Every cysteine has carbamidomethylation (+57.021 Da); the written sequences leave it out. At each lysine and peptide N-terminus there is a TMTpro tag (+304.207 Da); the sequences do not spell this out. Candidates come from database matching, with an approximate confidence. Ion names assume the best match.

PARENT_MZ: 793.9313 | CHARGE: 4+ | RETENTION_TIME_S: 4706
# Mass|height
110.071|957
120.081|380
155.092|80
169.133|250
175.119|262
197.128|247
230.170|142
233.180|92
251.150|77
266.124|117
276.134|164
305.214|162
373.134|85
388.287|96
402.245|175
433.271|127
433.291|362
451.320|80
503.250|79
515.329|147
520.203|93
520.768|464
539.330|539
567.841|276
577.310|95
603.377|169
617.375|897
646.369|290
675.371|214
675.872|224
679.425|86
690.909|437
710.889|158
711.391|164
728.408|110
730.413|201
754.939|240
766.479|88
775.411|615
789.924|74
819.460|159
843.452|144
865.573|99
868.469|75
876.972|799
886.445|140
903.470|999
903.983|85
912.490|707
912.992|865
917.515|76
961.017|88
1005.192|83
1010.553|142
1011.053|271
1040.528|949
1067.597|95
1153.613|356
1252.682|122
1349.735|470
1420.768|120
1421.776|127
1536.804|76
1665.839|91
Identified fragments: 175.12: y1 +R, 402.25: y4 +GGL, 515.33: y5 +I, 646.37: y6 +M, 775.41: y7 +E, 903.47: y8 +Q, 1040.53: y9 +H, 520.77: y9^2+, 1153.61: y10 +I, 577.31: y10^2+, 1252.68: y11 +V, 1349.74: y12 +P, 675.37: y12^2+, 1420.77: y13 +A, 710.89: y13^2+, 433.27: b1 +Q, 865.57: b2 +K, 433.29: b2^2+, 539.33: b4^2+ +PD, 567.84: b5^2+ +G, 617.38: b6^2+ +V, 690.91: b7^2+ +F, 754.94: b8^2+ +Q, 819.46: b9^2+ +E, 876.97: b10^2+ +D, 912.49: b11^2+ +A, 961.02: b12^2+ +P, 1010.55: b13^2+ +V, 886.45: y8-NH3, 903.98: b11-NH3^2+, 169.13: int PV-CO, 197.13: int PV, 251.15: int IH, 266.12: int HQ, 276.13: int FQ, 373.13: int QED, 520.20: int FQED, 110.07: imm H, 120.08: imm F, 305.21: cleaved tag, 675.87: y12^2+ isotope, 711.39: y13^2+ isotope, 912.99: b11^2+ isotope, 1011.05: b13^2+ isotope, 1421.78: y13 isotope
Candidates, best first:
* QKPDGVFQEDAPVIHQEMIGGLR - high, 99%
Chemical formula: C128[13C]14H228N34[15N]4O41S | Precursor mass error: -1.1 ppm | Matched intensity: 88% | Bonds covered: 19 of 22 | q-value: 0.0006 | From protein: Complement C3 (C3, P01024) | Residues: 1112-1134 | Residues the ladder does not order: P3-D4, G20-L22

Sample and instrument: The sample comes from Homo sapiens. Proteins were proteolysed with trypsin. Instrument: Orbitrap Exploris 480, HCD.